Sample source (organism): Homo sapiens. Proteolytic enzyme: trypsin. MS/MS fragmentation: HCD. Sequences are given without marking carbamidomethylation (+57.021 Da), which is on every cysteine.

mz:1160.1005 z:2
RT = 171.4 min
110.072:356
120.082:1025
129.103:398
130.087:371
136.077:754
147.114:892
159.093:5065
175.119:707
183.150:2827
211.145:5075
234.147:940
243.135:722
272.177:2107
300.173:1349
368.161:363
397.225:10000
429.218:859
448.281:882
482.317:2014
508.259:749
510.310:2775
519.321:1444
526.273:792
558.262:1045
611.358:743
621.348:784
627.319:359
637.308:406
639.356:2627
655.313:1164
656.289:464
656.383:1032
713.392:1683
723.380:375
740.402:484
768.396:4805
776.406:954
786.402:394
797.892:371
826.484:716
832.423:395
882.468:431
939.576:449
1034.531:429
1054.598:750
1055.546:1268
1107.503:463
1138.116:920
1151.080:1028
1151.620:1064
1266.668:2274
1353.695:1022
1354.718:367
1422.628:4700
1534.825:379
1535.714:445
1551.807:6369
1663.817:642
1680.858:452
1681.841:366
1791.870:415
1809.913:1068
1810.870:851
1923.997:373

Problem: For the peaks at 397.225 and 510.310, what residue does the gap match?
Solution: The separation is 113.085, consistent with leucine or isoleucine (L/I) at residue mass 113.084.

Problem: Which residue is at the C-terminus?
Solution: Residue: lysine (K).

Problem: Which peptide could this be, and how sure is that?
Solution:
  PLWIEEPTSPDDILGHATISK (prob. 99%)

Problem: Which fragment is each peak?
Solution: b3 = 397.225 | y15 = 1551.807 | b2 = 211.145 | imm(W) = 159.093 | b6 = 768.396 | a2 = 183.150 | b4 = 510.310 | b5 = 639.356 | y12 = 1266.668 | internal-LW-CO = 272.177 | a4 = 482.317 | y7 = 713.392 | y5 = 519.321 | internal-LW = 300.173 | y17 = 1809.913 | y11-H2O = 1151.620 | internal-WIEE = 558.262 | y6 = 656.383 | prec-H2O++ = 1151.080 | y13 = 1353.695 | y15++ = 776.406 | y2 = 234.147 | y1 = 147.114 | y4 = 448.281 | internal-WIE = 429.218 | b5-H2O = 621.348 | y10 = 1054.598 | a5 = 611.358 | internal-IE = 243.135 | y8 = 826.484 | b15 = 1663.817 | a6 = 740.402 | y16 = 1680.858 | y9 = 939.576 | b19-H2O++ = 1034.531 | y17-H2O = 1791.870 | y1-H2O = 129.103 | y16-NH3++ = 832.423 | y1-NH3 = 130.087 | imm(H) = 110.072